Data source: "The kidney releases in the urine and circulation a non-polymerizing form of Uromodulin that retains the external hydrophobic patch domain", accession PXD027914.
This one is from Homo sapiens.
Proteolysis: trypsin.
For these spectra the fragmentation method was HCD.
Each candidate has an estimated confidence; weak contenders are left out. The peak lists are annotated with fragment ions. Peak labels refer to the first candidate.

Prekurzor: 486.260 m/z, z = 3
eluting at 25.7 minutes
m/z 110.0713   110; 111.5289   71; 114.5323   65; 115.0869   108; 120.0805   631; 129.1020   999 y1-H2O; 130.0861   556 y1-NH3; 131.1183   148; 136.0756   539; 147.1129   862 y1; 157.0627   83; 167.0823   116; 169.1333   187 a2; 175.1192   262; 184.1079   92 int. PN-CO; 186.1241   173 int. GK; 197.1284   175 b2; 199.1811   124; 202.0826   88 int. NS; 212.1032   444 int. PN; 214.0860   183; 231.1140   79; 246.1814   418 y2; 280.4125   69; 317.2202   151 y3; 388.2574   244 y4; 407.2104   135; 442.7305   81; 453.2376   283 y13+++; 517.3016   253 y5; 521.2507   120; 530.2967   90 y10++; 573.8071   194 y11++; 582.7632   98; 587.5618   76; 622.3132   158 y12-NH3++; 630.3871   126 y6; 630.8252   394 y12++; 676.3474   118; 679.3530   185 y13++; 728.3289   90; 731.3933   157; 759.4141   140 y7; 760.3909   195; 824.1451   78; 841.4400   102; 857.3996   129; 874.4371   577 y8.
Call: VPNSGKDEIEAAVK
Estimated probability: 99%
Not ruled out: none
Modified residues: none | Chemical formula: C62H105N17O23 | Calculated monoisotopic mass: 1455.7569 Da | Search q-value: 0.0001 | From protein: 2-aminomuconic semialdehyde dehydrogenase (ALDH8A1, Q9H2A2) | Residues: 39-52 | Organism: Homo sapiens